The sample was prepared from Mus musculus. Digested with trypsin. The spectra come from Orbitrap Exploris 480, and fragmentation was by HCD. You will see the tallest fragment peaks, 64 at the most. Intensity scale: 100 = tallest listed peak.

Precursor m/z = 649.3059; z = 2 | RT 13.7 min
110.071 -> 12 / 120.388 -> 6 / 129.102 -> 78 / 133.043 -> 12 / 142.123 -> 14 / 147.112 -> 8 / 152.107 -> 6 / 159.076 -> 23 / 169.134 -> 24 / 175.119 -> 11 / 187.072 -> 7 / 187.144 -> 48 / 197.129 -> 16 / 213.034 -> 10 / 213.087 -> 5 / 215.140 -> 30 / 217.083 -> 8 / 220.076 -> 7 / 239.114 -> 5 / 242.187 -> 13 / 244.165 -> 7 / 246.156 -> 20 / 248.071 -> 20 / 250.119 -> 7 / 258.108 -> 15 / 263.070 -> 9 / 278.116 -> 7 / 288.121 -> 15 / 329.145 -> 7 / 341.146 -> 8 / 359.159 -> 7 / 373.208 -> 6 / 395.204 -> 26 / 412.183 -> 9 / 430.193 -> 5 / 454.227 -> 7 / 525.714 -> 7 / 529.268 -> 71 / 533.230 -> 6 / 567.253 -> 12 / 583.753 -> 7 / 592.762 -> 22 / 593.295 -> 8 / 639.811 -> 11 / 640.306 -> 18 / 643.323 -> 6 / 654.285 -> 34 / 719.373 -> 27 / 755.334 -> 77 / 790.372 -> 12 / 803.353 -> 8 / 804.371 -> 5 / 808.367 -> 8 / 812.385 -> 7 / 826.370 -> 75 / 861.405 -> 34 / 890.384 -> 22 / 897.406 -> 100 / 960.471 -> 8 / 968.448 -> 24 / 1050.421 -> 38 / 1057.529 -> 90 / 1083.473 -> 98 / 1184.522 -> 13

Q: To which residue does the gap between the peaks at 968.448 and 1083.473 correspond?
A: Difference 115.025, in line with asparagine (N) with deamidation (residue mass 115.027).

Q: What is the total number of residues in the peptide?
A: It contains 13 residues.

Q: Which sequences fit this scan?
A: LTN(+0.98)AAATSGDGYR (99%)

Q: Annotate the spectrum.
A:
int(N(+0.98)A-CO)	159.076
y1	175.119
int(N(+0.98)A)	187.072
a2	187.144
b2-H2O	197.129
b2	215.140
int(TN(+0.98))	217.083
int(N(+0.98)AA)	258.108
int(TN(+0.98)A)	288.121
int(N(+0.98)AAA)	329.145
int(TN(+0.98)AA)	359.159
y3	395.204
b5-H2O	454.227
y11-H2O²⁺	533.230
y5	567.253
y12-H2O²⁺	583.753
y12²⁺	592.762
precursor-H2O²⁺	640.306
y6	654.285
y7	755.334
y8-H2O	808.367
y8	826.370
y9	897.406
y10	968.448
y11	1083.473
y12	1184.522

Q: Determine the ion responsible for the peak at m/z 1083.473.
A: Peak at m/z 1083.473, assigned y11: the last 11 residues (NAAATSGDGYR), charge 1+.

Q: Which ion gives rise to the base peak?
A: m/z 897.406 is y9: the last 9 residues (AATSGDGYR), charge 1+.